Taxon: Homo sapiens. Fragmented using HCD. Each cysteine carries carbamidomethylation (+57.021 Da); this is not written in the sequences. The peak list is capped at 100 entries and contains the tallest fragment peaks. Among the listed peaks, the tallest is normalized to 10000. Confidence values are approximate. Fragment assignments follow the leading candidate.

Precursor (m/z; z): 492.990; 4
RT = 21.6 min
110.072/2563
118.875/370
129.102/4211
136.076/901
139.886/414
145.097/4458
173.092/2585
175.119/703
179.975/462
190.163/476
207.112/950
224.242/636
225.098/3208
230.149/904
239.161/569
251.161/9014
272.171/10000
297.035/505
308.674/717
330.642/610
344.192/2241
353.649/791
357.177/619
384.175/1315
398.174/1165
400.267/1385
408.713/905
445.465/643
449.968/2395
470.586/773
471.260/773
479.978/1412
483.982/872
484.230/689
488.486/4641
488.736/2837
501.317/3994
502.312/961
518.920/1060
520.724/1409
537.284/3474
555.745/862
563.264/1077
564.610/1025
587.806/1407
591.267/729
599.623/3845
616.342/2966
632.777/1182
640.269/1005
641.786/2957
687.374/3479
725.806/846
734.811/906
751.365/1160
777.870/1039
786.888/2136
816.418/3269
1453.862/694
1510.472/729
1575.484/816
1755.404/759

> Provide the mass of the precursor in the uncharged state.
By the relation M = (m/z − 1.00728) × 4, M is 1967.931 Da.

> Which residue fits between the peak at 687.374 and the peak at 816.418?
Subtraction gives 129.044, which matches the residue mass of glutamate (E) (129.043).

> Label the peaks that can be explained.
175.119 -> y1 | 272.171 -> y2 | 400.267 -> y3 | 501.317 -> y4 | 251.161 -> y4^2+ | 616.342 -> y5 | 308.674 -> y5^2+ | 687.374 -> y6 | 344.192 -> y6^2+ | 816.418 -> y7 | 408.713 -> y7^2+ | 537.284 -> y10^2+ | 587.806 -> y11^2+ | 786.888 -> y15^2+ | 599.623 -> y17^3+ | 449.968 -> y17^4+ | 173.092 -> b2 | 398.174 -> b8^2+ | 520.724 -> b11^2+ | 641.786 -> b13^2+ | 734.811 -> b15^2+ | 777.870 -> y15-18^2+ | 640.269 -> b7-18 | 632.777 -> b13-18^2+ | 725.806 -> b15-18^2+ | 145.097 -> a2 | 488.486 -> precursor-18^4+ | 488.736 -> precursor-17^4+ | 225.098 -> internal-SH | 230.149 -> internal-TK | 110.072 -> H immonium

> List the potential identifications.
TASHSSSHTSGIEADTKPR
How sure: confident